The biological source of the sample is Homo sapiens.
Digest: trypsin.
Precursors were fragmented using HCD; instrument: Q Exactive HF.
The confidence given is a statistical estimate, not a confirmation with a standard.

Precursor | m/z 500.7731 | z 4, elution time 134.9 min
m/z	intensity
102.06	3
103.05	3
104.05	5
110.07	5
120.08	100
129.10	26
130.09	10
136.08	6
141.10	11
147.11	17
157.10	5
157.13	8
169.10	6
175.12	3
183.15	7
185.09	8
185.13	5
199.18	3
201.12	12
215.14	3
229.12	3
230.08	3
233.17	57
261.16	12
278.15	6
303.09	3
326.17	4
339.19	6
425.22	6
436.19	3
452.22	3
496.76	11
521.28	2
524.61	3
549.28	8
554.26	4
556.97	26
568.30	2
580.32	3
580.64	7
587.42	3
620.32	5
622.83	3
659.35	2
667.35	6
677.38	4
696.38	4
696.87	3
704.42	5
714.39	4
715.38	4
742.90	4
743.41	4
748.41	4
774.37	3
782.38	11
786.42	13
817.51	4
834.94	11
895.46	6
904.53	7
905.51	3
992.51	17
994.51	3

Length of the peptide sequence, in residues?
Residue count: 18.

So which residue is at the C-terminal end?
Lysine, i.e. K.

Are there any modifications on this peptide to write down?
No reportable modification.

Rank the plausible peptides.
  FIAPSGHGLKPLDIEFMK	0.99

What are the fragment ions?
* 102.06 = immonium E
* 104.05 = immonium M
* 110.07 = immonium H
* 120.08 = immonium F
* 129.10 = y1-18
* 130.09 = y1-17
* 141.10 = AP-28 internal
* 147.11 = y1
* 157.10 = PS-28 internal
* 157.13 = IA-28 internal
* 169.10 = AP internal
* 185.09 = PS internal
* 185.13 = IA internal
* 201.12 = LD-28 internal
* 229.12 = LD internal
* 233.17 = a2
* 261.16 = b2
* 278.15 = y2
* 326.17 = PLD internal
* 425.22 = y3
* 436.19 = PSGHG internal
* 496.76 = y8^2
* 524.61 = y14^3
* 549.28 = PSGHGL internal
* 554.26 = y4
* 556.97 = y15^3
* 568.30 = PLDIE internal
* 580.64 = y16^3
* 667.35 = y5
* 714.39 = y12^2
* 742.90 = y13^2
* 743.41 = y13^2 M+1
* 782.38 = y6
* 786.42 = y14^2
* 834.94 = y15^2
* 895.46 = y7
* 992.51 = y8

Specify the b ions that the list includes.
b2.

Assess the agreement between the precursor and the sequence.
Calc. m/z 500.7723, error +1.6 ppm.

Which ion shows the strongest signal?
What appears at m/z 120.08 is immonium F, namely the immonium ion of phenylalanine.

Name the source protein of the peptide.
Septin-7 (SEPTIN7, Q16181), residues 164 to 181.